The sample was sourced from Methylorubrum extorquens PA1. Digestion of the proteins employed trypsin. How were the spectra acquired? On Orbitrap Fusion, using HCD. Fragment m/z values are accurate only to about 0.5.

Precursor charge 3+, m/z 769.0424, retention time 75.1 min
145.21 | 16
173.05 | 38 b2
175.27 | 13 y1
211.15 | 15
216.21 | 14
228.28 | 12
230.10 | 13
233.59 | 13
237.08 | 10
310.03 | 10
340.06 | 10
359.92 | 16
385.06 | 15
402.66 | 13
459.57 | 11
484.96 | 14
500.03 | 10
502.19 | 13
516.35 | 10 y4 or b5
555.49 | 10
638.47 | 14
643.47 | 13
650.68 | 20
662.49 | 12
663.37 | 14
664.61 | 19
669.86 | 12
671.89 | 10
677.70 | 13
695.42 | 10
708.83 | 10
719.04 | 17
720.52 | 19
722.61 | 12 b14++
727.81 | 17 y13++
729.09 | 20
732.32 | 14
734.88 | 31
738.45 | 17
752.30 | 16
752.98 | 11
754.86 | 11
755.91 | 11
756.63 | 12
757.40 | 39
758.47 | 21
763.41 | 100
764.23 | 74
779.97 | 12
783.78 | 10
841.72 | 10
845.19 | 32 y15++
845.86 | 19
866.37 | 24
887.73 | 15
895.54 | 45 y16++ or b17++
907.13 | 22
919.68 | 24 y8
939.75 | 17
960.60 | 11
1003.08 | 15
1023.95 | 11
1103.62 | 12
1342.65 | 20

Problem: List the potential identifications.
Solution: TAETITYAIGDIHGC[Carbamidomethyl]ADLLDR - 0.99

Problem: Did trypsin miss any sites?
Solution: There are none.

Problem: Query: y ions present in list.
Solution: y1, y8, y13 and y15.